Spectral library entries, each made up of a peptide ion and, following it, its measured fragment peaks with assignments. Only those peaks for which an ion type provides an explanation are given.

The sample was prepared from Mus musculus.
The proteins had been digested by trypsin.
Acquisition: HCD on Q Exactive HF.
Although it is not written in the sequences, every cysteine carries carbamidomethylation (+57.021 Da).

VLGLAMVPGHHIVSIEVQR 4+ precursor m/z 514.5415
175.118	808	y(1)
185.164	999	a(2)
213.159	363	b(2)
242.149	573	internal-GLA
270.181	207	b(3)
284.197	131	internal-LGL
286.149	135	y(2)-NH3
292.139	279	internal-PGH
355.233	115	internal-LGLA
373.189	127	internal-GLAM
402.249	304	y(3)
429.197	482	internal-PGHH
531.285	369	y(4)
540.812	156	y(9)²⁺
542.278	267	internal-PGHHI
609.341	156	y(10)²⁺
641.350	142	internal-PGHHIV
644.372	147	y(5)
677.369	164	y(12)-H2O²⁺
686.377	691	y(12)²⁺
731.402	465	y(6)
801.432	234	y(14)²⁺
830.471	820	y(7)
943.553	668	y(8)
1080.614	456	y(9)
Chance of being right: 0.99

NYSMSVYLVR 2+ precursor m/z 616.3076
136.075	999	imm. Y
175.119	529	y(1)
250.118	658	a(2)
261.086	147	b(2)-NH3
278.115	196	b(2)
347.133	135	b(3)-H2O
550.332	144	y(4)
649.400	95	y(5)
736.434	263	y(6)
867.469	265	y(7)
954.504	641	y(8)
Chance of being right: 0.99

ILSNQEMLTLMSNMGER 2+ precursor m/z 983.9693
175.118	294	y(1)
199.180	440	a(2)
201.122	60	internal-LS
202.082	134	internal-SN
227.175	306	b(2)
243.108	128	internal-NQ
258.108	96	internal-QE
314.209	74	b(3)
315.166	44	internal-LSN
330.139	158	internal-SNQ
361.182	145	y(3)
389.148	48	internal-QEM
428.249	48	b(4)
443.224	87	internal-LSNQ
459.182	143	internal-SNQE
492.220	114	y(4)
539.282	57	b(5)-NH3
556.311	58	b(5)
606.262	134	y(5)
685.352	62	b(6)
693.296	453	y(6)
799.362	47	b(7)-NH3
824.336	651	y(7)
937.418	504	y(8)
1021.445	51	y(9)-NH3
1038.466	999	y(9)
1151.551	643	y(10)
1282.592	615	y(11)
1393.630	65	y(12)-H2O
1394.611	52	y(12)-NH3
1411.635	441	y(12)
1522.679	70	y(13)-NH3
1539.692	132	y(13)
1740.770	180	y(15)
Chance of being right: 0.99

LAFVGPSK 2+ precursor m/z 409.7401
120.081	748	imm. F
127.086	125	internal-GP-CO
129.102	263	y(1)-H2O
130.086	119	y(1)-NH3
147.112	208	y(1)
155.081	126	internal-GP
157.096	36	internal-VG
157.133	544	a(2)
185.091	36	internal-PS
185.128	273	b(2)
191.116	70	internal-AF-CO
216.134	78	y(2)-H2O
219.111	50	internal-AF
219.148	167	internal-FV-CO
234.144	237	y(2)
242.112	87	internal-GPS
247.142	45	internal-FV
313.186	96	y(3)-H2O
331.196	386	y(3)
370.208	94	y(4)-H2O
388.217	999	y(4)
469.274	21	y(5)-H2O
487.286	331	y(5)
634.353	469	y(6)
705.389	324	y(7)
Chance of being right: 0.99

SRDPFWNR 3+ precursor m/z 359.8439
120.081	999	imm. F
158.092	111	y(1)-NH3
159.091	462	imm. W
175.118	562	y(1)
180.087	47	b(3)²⁺
227.113	182	b(2)-NH3
229.610	55	y(3)-NH3²⁺
244.137	122	b(2)
272.134	182	y(2)-NH3
289.161	267	y(2)
341.155	64	b(3)-H2O
439.190	45	b(4)-NH3
456.218	384	b(4)
458.212	75	y(3)-NH3
475.239	708	y(3)
575.292	172	a(5)
603.287	90	b(5)
622.307	44	y(4)
Chance of being right: 0.99